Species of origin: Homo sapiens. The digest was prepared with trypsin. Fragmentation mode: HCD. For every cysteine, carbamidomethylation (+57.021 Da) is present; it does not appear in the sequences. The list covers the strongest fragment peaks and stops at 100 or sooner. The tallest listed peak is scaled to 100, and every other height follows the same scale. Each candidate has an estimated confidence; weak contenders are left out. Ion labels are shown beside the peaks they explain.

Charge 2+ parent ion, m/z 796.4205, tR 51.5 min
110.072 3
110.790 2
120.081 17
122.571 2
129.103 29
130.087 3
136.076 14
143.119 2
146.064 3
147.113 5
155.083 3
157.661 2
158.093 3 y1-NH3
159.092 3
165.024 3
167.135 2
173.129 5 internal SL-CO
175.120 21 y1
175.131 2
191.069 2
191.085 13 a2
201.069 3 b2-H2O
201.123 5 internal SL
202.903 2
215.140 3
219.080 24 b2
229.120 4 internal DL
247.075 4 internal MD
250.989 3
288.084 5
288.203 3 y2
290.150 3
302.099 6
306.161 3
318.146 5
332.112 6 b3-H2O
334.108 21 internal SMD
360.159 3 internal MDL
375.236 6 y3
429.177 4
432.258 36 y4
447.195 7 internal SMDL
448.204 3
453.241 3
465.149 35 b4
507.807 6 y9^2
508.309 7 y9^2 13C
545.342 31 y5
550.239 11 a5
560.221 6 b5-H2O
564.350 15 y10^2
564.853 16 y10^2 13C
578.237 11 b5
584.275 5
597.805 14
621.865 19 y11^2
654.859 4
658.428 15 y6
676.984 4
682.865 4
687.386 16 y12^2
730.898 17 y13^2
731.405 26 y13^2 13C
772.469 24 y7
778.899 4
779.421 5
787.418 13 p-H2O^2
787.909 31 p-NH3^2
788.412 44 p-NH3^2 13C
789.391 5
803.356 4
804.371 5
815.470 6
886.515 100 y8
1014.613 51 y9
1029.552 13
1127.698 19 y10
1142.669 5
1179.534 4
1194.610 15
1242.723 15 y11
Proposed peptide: MSMDLKNNLLGSLR
P(correct): 0.99
Modifications: none
Formula: C66H118N20O21S2
Calculated monoisotopic mass: 1590.8222 Da
Share of listed intensity explained: 75%
Backbone bonds with an ion: 13 of 13
Protein: Triacylglycerol hydrolase DDHD2 (DDHD2, O94830)
Observed mass: 1590.826 Da
Order not fixed by the main ion series: none